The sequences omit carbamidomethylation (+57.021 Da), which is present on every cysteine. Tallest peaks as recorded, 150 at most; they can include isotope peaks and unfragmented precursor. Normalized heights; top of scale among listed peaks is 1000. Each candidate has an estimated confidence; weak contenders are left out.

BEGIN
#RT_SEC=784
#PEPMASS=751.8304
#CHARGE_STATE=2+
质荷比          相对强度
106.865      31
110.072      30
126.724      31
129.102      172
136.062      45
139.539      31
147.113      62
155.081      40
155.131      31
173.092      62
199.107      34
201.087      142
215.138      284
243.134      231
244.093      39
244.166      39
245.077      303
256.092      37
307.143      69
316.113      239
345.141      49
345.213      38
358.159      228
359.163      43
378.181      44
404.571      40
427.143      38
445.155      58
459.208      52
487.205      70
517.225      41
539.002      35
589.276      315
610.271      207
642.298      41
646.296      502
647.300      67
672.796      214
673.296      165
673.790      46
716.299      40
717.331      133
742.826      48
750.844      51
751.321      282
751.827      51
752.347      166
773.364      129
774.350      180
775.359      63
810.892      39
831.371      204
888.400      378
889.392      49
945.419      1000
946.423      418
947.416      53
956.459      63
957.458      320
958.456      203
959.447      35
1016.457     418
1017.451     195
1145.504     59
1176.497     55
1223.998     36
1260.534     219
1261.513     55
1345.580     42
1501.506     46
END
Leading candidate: LEDEAGGGGAGPGGACK
Assignment confidence: confident, 99%
Next best: none found
Modified residues: only the fixed ones
Formula: C59H95N19O25S
Calculated monoisotopic mass: 1501.6467 Da
Error: -0.3 ppm
Explained intensity: 66%
Bond coverage: 13 of 16
Protein match: Heterogeneous nuclear ribonucleoprotein U-like protein 2 (HNRNPUL2, Q1KMD3)
Position in protein: 42-58
Species: Homo sapiens
Observed mass: 1501.646 Da
Order taken from the database: L1-E2, P12-G14
Explained peaks: y12 (945.419); y7 (646.296); y12 M+1 (946.423); y13 (1016.457); y11 (888.400); y6 (589.276); int ED (245.077); a2 (215.138); int DEA (316.113); b2 (243.134); b3 (358.159); y15 (1260.534); y10 (831.371); y9 (774.350); y1-H2O (129.102); int EA (201.087); y8 (717.331); b4 (487.205); y2 (307.143); y7 M+1 (647.300); y9 M+1 (775.359); int EA-CO (173.092); y1 (147.113); y14 (1145.504); int EDEA (445.155); a4 (459.208); precursor++ (751.827); precursor-H2O++ (742.826); y3 (378.181); b3 M+1 (359.163); int GP (155.081)

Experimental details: Source species: Homo sapiens. Sample details: run type: fraction series; strain: Hep3B; material: cells; health: hepatocellular carcinoma; method: Q Exactive, data-dependent LC-MS/MS; fraction: fraction 13. Frag. method: HCD.